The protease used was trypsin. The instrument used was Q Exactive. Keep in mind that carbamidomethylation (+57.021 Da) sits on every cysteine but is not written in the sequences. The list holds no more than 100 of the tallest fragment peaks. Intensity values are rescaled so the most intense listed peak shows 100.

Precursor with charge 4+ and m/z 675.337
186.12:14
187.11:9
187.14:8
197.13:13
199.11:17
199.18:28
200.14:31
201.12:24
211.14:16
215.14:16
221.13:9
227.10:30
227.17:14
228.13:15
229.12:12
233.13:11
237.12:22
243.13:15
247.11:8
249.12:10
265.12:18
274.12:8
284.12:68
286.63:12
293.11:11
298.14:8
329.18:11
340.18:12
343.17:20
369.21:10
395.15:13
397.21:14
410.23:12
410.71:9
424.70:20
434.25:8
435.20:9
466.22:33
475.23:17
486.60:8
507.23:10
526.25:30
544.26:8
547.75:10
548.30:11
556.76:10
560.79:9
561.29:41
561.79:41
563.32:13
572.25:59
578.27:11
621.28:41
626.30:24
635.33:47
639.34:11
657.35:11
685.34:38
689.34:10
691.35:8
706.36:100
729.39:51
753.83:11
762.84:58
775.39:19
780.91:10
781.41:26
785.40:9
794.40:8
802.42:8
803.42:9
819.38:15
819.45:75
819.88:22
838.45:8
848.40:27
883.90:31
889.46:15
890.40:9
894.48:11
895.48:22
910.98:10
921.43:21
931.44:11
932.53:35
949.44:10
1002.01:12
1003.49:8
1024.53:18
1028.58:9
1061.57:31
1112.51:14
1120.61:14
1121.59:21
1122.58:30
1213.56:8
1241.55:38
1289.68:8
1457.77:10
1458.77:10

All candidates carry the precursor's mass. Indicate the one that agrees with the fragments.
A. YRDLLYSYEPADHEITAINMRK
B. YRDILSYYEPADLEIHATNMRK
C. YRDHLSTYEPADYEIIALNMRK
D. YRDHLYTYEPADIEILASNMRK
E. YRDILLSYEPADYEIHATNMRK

Answer: D
For the b and y ions, the match counts are 3 for A, 3 for B, 8 for C, 29 for D and 5 for E.

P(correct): 0.99
Peak annotations: y6 706.36; y7 819.45; internal-PAD 284.12; b4 572.25; b12++ 762.84; y13++ 729.39; y5 635.33; b9++ 621.28; b5 685.34; b9 1241.55; y8 932.53; b7-H2O++ 466.22; y9 1061.57; b14++ 883.90; internal-PADIE 526.25; internal-EP 227.10; internal-IL-CO 199.18; b6 848.40; internal-YT-CO 237.12; b13++ 13C 819.88; b6++ 424.70; b5++ 343.17; internal-YT 265.12; b7++ 475.23; internal-EP-CO 199.11; internal-IE-CO 215.14; b13++ 819.38; internal-IE 243.13; b8 1112.51; internal-IL 227.17; internal-PADI 397.21; b5+++ 229.12; y7++ 410.23; b4++ 286.63; internal-YE 293.11; internal-PADIEI 639.34; y4 548.30; b12-H2O++ 753.83; a5 657.35; b7-H2O 931.44; b7 949.44; y13 13C 1458.77; y13 1457.77; b8-H2O++ 547.75; b8++ 556.76; y6-NH3 689.34; y14-NH3++ 785.40; b3 435.20; internal-EPA 298.14; y13+++ 486.60; y11 1289.68; internal-YT-H2O 247.11; y3 434.25; a9 1213.56; a4 544.26; y7-NH3 802.42